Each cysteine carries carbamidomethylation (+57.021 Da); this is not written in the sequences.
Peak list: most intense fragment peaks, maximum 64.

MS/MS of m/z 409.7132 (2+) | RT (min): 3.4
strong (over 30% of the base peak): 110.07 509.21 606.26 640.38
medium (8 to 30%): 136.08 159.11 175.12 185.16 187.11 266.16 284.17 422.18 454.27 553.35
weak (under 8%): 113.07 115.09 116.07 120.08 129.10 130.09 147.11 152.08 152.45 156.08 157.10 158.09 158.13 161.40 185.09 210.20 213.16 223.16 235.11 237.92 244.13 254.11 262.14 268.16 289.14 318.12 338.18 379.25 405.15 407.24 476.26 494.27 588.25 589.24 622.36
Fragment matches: 175.12 -> y1, 422.18 -> y3, 509.21 -> y4, 606.26 -> y5, 213.16 -> b2, 158.09 -> y1-NH3, 318.12 -> y2-NH3, 405.15 -> y3-NH3, 588.25 -> y5-H2O, 589.24 -> y5-NH3, 185.16 -> a2, 157.10 -> internal PS-CO, 185.09 -> internal PS
Sequence: LVPSSCR
P(correct): 90%
Elemental formula: C33H59N11O11S | Mass error: +0.3 ppm | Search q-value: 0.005 | Residues the ladder does not order: L1-V2, S5-C6

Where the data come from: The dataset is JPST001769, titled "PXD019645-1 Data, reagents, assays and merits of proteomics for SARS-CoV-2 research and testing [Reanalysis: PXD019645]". Peptides were produced with trypsin as the protease. Which instrument? Orbitrap Fusion Lumos.